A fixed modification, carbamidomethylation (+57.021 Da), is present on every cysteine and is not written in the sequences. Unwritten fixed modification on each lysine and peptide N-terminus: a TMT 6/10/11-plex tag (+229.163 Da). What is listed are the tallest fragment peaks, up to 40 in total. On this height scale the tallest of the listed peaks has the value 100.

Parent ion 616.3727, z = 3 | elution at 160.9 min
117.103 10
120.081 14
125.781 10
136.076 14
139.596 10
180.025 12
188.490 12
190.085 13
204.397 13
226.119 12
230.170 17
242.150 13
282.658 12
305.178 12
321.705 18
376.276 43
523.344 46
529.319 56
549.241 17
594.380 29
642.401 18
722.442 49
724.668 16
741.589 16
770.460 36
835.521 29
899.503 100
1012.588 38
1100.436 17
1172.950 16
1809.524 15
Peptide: ALDLQEIIQAFK - near certain, 99%
Modified residues: only the fixed ones | Molecular formula: C80[13C]8H145N17[15N]2O23 | Calculated monoisotopic mass: 1846.0970 Da | Precursor mass error: -0.4 ppm | Cleavages seen: 9 of 11 | Species: Felis catus | Measured neutral mass: 1846.096 Da | Order not fixed by the main ion series: A1-D3
Matched peaks:
120.081: immonium F
230.170: cleaved tag
242.150: int LQ
376.276: y1
523.344: y2
529.319: b3
594.380: y3
642.401: b4
722.442: y4
770.460: b5
835.521: y5
899.503: b6
1012.588: b7

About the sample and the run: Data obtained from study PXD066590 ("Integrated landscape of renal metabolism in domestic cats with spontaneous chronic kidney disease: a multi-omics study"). The sample analysed here came from Felis catus. Recorded for this sample: material: kidney medulla. The enzyme used for digestion was trypsin. Mass spectrometer: Orbitrap Fusion Lumos.